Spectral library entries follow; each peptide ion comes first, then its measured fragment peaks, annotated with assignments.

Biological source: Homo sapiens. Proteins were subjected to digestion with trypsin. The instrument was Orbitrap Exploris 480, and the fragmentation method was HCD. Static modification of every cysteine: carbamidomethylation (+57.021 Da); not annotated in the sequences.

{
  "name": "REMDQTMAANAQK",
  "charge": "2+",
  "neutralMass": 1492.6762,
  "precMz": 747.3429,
  "data": [[127.086,103],[129.102,244,"y1-H2O"],[130.086,193,"y1-NH3"],[136.560,123],[147.112,470,"y1"],[227.680,149],[258.144,288,"y2-NH3"],[275.170,301,"y2"],[346.207,288,"y3"],[417.194,151,"b3"],[437.686,134,"b7-H2O^2"],[460.250,235,"y4"],[482.197,186,"b8^2"],[486.158,149],[531.293,147,"y5"],[532.216,648,"b4"],[610.260,433,"b11^2"],[660.282,163,"b5"],[682.685,143],[683.702,236],[689.316,196],[702.260,128],[715.747,662],[738.836,999,"parent-NH3^2"],[752.325,144],[761.315,152,"b6"],[852.484,125],[892.361,458,"b7"],[896.362,121],[904.396,225],[962.465,236,"y9"],[963.405,464,"b8"],[988.442,577],[989.435,579],[1034.430,613,"b9"],[1148.489,451,"b10"],[1149.476,328],[1191.513,276,"y11-NH3"],[1192.500,160],[1219.516,635,"b11"],[1347.574,416,"b12"],[1348.578,419,"b12 iso1"]]
}
Assignment confidence: secure

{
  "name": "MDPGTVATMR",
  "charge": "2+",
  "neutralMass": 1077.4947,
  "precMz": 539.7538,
  "data": [[110.071,28],[120.080,21],[126.055,14],[127.086,28,"internal PG-CO"],[129.102,35],[130.086,12],[133.043,17],[133.061,21],[136.076,37],[142.110,14],[147.113,27],[155.081,136,"internal PG"],[157.134,18],[159.092,32],[162.022,13],[171.113,12,"internal VA"],[173.091,11,"internal AT"],[174.058,54],[175.117,48,"y1"],[179.048,34],[183.114,11,"internal TV-H2O"],[185.092,25,"internal DP-CO"],[199.180,77],[201.069,105],[201.123,29,"internal TV"],[202.054,18],[212.103,16],[213.086,14,"internal DP"],[219.079,135,"a2"],[227.175,19],[229.154,16],[238.118,38,"internal PGT-H2O"],[240.132,12],[246.125,12],[247.074,176,"b2"],[256.129,105,"internal PGT"],[270.110,15,"internal DPG"],[280.096,19],[284.170,11],[285.199,11],[302.115,18],[309.193,18],[327.201,35],[330.679,24,"y6-H2O^2"],[337.187,26],[350.221,11],[353.157,21],[355.197,32,"internal PGTV"],[359.190,28,"y7-H2O^2"],[371.151,11],[393.223,13],[407.206,71,"y3"],[407.715,411,"y8-H2O^2"],[407.784,17],[416.720,999,"y8^2"],[418.230,13],[426.237,20],[454.201,42],[456.221,23],[465.232,31,"y9-H2O^2"],[474.234,27,"y9^2"],[478.242,311,"y4"],[482.710,12],[483.218,12],[506.238,12],[530.758,16],[531.264,22],[534.251,11],[547.259,12],[565.304,15],[570.303,17],[577.310,246,"y5"],[619.328,12],[620.321,12],[634.335,11],[660.344,34,"y6-H2O"],[678.358,250,"y6"],[717.374,69,"y7-H2O"],[720.371,12],[721.377,14],[722.376,29],[735.379,465,"y7"],[737.351,11],[743.371,12],[761.375,45],[814.431,38],[815.419,31],[832.271,14],[832.432,663,"y8"],[848.435,19],[849.429,102],[850.434,151],[851.434,159],[871.427,18],[894.377,12],[919.466,18],[947.454,98,"y9"],[963.510,23],[964.512,34],[1055.571,15]]
}
Assignment confidence: secure